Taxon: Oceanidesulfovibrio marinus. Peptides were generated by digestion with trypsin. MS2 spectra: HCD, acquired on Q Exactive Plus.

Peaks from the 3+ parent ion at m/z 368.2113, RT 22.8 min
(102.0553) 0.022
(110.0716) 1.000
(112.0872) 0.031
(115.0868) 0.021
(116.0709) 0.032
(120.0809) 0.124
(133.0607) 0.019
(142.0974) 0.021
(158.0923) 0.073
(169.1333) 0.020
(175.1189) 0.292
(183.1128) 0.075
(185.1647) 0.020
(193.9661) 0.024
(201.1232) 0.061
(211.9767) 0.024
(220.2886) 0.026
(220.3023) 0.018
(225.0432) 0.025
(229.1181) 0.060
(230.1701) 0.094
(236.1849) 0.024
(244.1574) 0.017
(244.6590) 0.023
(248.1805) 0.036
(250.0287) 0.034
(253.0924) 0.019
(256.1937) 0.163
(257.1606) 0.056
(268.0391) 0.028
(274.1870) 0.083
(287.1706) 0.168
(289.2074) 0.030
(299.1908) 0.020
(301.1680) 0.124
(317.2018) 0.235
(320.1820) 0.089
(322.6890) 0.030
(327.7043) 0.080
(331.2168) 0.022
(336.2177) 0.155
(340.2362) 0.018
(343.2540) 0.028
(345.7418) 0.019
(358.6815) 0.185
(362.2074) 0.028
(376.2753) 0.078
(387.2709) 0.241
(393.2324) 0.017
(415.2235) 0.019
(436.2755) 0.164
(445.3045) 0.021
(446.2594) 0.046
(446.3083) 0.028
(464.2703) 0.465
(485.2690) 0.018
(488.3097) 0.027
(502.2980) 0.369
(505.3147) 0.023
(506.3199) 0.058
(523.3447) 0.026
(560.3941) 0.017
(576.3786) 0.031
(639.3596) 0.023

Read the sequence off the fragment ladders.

Since the precursor at m/z 368.2113 has charge 3+, its neutral mass is 1101.612 Da.

y series read C-terminus first; origin at water plus a proton (19.018):
y1 175.1189: +156.1011 = R
y2 274.1870: +99.0681 = V
y3 387.2709: +113.0839 = L/I
y4 502.2980: +115.0271 = D
y5 639.3596: +137.0616 = H
MH+ minus the last y ion: 463.26 = a gap (could be A + Y, or F + S, or H + P, after taking off the terminal +229.16, in either order)

Reading from the N-terminal end, the b series starts at a proton (1.007):
b1 317.2018: +316.1945 = S with the terminal +229.16
b2 464.2703: +147.0685 = F

The matching sequence is [TMT6plex]-SFHDLVR, which has a calculated mass of 1101.613 Da. The steps do not tell L from I, so the letters chosen there are not shown by the ladders.

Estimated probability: 0.99
Explained peaks:
175.1189 → y1 +R
274.1870 → y2 +V
387.2709 → y3 +L
502.2980 → y4 +D
639.3596 → y5 +H
320.1820 → y5^2+
317.2018 → b1 +[TMT6plex]-S
464.2703 → b2 +F
301.1680 → b3^2+ +H
358.6815 → b4^2+ +D
415.2235 → b5^2+ +L
158.0923 → y1-NH3
257.1606 → y2-NH3
485.2690 → y4-NH3
446.2594 → b2-H2O
289.2074 → a1
436.2755 → a2
362.2074 → prec-H2O^3+
201.1232 → internal DL-CO
229.1181 → internal DL
253.0924 → internal HD
110.0716 → imm(H)
112.0872 → imm(R-NH3)
120.0809 → imm(F)
230.1701 → cleaved tag